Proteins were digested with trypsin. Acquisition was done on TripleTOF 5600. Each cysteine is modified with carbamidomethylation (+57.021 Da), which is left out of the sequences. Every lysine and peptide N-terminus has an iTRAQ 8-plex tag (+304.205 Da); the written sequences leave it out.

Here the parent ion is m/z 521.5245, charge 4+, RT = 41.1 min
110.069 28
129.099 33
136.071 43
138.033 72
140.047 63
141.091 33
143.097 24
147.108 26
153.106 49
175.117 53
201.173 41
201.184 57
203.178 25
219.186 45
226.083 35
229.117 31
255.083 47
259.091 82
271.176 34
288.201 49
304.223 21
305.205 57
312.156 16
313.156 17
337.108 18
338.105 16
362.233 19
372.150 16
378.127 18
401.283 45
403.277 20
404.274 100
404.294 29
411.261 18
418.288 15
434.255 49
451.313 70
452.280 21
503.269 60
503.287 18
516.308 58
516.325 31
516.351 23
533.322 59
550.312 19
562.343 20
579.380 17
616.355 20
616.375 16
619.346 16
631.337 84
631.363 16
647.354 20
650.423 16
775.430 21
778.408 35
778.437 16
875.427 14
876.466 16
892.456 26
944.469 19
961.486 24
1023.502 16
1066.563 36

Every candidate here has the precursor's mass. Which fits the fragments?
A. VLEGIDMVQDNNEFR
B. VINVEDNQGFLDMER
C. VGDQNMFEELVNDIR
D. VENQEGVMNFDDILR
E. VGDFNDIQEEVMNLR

D - VENQEGVMNFDDILR.

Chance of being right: 99%
Assigned peaks: y1 (175.12), y2-NH3 (271.18), y2 (288.20), int. ENQ (372.15), int. FDD (378.13), y3 (401.28), b1 (404.27), y4 (516.31), b2 (533.32), y5 (631.34), b3 (647.35), b4 (775.43), y6 (778.41), y7-NH3 (875.43), y7 (892.46), b6-NH3 (944.47), b6 (961.49), y8 (1023.50)